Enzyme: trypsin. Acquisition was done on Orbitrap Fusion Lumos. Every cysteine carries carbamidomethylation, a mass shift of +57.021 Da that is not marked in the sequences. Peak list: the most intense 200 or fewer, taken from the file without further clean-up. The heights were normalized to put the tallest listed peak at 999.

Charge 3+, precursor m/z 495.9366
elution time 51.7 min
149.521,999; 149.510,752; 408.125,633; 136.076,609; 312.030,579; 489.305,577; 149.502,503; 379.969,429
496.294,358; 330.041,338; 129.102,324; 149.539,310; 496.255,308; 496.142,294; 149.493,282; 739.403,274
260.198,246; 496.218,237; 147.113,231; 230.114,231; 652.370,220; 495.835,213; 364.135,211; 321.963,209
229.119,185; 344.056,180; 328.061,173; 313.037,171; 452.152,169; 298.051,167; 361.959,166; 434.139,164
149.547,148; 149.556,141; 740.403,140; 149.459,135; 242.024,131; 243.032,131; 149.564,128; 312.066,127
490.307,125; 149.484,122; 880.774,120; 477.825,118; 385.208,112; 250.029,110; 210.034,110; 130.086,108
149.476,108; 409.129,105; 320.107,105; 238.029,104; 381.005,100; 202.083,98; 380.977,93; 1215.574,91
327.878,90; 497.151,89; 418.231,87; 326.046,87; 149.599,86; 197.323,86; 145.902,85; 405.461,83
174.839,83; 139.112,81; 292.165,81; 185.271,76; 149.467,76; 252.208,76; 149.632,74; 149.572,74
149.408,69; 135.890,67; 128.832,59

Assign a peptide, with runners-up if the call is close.
YKDLLNSYTQLK
Confidence in the match: 0.99
Alternative assignments: none found

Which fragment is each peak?
129.102 y1-H2O, 130.086 y1-NH3, 136.076 imm. Y, 147.113 y1, 260.198 y2, 292.165 b2, 489.305 y4, 490.307 y4 isotope, 652.370 y5, 739.403 y6, 740.403 y6 isotope

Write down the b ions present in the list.
b2.

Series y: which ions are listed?
y1, y2, y4, y5 and y6.

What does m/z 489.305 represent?
m/z 489.305 is due to y4, that is, the last 4 residues (TQLK), charge 1+.

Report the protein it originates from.
Osmiophilic body protein G377 (PBANKA_1463000, A0A509B231), residues 1401 to 1412.